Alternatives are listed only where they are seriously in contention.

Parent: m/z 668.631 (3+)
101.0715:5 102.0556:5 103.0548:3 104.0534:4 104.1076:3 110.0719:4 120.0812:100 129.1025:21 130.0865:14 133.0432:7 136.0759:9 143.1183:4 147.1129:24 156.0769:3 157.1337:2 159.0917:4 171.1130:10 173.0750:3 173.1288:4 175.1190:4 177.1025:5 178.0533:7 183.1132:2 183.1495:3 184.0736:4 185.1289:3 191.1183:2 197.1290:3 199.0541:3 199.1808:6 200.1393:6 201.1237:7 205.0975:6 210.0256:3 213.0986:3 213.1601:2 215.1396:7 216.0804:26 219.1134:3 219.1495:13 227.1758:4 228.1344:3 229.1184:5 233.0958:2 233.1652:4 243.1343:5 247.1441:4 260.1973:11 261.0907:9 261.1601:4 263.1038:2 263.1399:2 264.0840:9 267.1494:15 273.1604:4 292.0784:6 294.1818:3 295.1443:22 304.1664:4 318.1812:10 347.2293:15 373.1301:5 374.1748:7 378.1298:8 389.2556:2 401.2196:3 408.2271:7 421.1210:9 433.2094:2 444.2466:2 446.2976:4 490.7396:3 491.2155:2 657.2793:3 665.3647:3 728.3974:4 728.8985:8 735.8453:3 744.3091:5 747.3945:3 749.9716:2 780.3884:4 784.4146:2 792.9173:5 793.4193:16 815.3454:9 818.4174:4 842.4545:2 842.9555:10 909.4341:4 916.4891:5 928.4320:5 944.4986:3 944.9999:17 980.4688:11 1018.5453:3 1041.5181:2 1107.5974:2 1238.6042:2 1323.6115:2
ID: C(+57.02)MELFDDIAEDKENFK (prob. 0.99)
Modifications: carbamidomethylation on C1
Chemical formula: C86H130N20O31S2
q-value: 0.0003
Explained peaks: 102.0556 is imm E | 104.0534 is imm M | 120.0812 is imm F | 129.1025 is y1-H2O+ | 130.0865 is y1-NH3+ | 133.0432 is a1+ | 147.1129 is y1+ | 264.0840 is a2+ | 292.0784 is b2+ | 294.1818 is y2+ | 374.1748 is int. MEL | 378.1298 is int. FDD | 408.2271 is y3+ | 421.1210 is b3+ | 490.7396 is y8++ | 491.2155 is int. LFDD | 665.3647 is y5+ | 735.8453 is y12++ | 780.3884 is y6+ | 909.4341 is y7+ | 980.4688 is y8+ | 1323.6115 is y11+

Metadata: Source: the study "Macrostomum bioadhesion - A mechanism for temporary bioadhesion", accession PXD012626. The sample is from Macrostomum lignano. Sample conditions: strain: DV1; material: tail tissue; extract: deglycosylated. The protease here was trypsin. MS/MS on Q Exactive, fragmentation by HCD.